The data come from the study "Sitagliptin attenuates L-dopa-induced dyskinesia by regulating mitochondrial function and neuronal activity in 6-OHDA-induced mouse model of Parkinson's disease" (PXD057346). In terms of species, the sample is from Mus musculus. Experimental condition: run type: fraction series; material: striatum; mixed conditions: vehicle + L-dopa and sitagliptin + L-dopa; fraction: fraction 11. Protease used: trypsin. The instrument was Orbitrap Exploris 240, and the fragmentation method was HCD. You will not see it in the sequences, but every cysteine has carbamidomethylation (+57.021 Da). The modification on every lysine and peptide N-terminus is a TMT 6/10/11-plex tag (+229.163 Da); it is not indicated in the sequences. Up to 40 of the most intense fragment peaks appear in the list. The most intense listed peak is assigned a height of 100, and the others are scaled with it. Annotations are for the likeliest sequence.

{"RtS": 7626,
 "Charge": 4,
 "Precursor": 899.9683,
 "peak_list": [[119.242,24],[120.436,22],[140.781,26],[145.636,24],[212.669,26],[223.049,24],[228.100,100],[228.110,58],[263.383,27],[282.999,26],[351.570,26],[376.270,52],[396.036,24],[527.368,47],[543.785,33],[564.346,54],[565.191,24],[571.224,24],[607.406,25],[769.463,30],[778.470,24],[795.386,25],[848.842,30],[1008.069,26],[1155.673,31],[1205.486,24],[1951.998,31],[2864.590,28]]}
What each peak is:
* 376.27 = y1 +K
* 564.35 = y3 +ST
* 527.37 = b3 +LAI
* 769.46 = b5 +NQ
Plausible peptides:
  LAINQGMEVDLVTGLAIEEACYAQTISTK [0.60]
  something unlisted [0.40]
Measured neutral mass: 3595.844 Da